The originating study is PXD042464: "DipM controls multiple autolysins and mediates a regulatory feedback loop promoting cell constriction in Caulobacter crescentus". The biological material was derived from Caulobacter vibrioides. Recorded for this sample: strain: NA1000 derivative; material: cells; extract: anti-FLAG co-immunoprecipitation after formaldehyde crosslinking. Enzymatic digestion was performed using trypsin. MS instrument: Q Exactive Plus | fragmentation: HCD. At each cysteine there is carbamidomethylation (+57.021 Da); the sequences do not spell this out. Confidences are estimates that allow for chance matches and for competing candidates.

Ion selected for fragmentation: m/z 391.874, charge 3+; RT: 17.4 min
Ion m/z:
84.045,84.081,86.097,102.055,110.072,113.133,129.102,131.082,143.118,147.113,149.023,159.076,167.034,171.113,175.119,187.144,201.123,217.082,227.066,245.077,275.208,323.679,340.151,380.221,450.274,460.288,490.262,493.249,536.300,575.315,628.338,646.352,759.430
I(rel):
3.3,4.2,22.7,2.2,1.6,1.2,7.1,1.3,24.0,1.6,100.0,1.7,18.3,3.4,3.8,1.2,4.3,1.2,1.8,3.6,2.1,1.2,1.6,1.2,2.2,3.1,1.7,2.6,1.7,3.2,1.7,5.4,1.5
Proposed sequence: GIEDLADGQKK - confident, 99%
Modified residues: none | Chemical formula: C49H84N14O19 | Monoisotopic mass: 1172.6037 Da | Intensity explained: 38% | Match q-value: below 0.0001 | Protein match: 3-isopropylmalate dehydrogenase (leuB, Q9ABN3) | Protein positions: 142-152 | Order not shown by the fragments: G1-I2, E3-D4, G8-Q9
Fragment annotation: 147.113 is y1 | 275.208 is y2 | 460.288 is y4 | 575.315 is y5 | 646.352 is y6 | 323.679 is y6 2+ | 759.430 is y7 | 380.221 is y7 2+ | 171.113 is b2 | 129.102 is y1-H2O | 628.338 is y6-H2O | 493.249 is y9-H2O 2+ | 143.118 is a2 | 84.045 is imm. E-H2O | 84.081 is imm. K-NH3 | 86.097 is imm. L/I | 102.055 is imm. E